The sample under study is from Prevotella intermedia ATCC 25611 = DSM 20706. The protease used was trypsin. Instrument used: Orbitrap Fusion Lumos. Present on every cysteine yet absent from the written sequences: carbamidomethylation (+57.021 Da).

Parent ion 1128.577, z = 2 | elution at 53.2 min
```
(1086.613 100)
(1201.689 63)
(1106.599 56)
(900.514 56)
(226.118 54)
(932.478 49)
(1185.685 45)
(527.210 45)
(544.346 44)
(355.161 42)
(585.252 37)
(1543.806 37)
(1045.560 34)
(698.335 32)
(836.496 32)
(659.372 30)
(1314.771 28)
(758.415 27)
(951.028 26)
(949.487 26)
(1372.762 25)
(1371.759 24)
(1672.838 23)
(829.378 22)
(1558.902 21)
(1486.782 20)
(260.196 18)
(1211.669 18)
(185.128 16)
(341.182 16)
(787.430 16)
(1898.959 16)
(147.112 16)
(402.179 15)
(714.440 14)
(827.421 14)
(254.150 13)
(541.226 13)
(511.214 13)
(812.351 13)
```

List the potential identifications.
IASSPQEGDWVSVLQDGNILK
Assignment confidence: 99%

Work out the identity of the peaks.
y1 at 147.11, b2 at 185.13, int(PQ) at 226.12, b3-H2O at 254.15, y2 at 260.20, b4-H2O at 341.18, int(PQE) at 355.16, int(PQEGD) at 527.21, y5 at 544.35, y6 at 659.37, y7 at 787.43, y8 at 900.51, y17^2 at 949.49, y10 at 1086.61, y11 at 1185.69, y12 at 1371.76, y12 iso1 at 1372.76, y13 at 1486.78, y14 at 1543.81, y15 at 1672.84

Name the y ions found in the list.
y1, y2, y5, y6, y7, y8, y10, y11, y12, y13, y14, y15 and y17.

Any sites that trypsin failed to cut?
Count: 0.

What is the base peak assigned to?
For m/z 1086.613, the assignment is y10: the last 10 residues (SVLQDGNILK), charge 1+.

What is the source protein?
BACON domain-containing protein (CTM59_04120, A0A2M8TMX7), residues 61 to 81 (not unique: other genes encoding it, 12).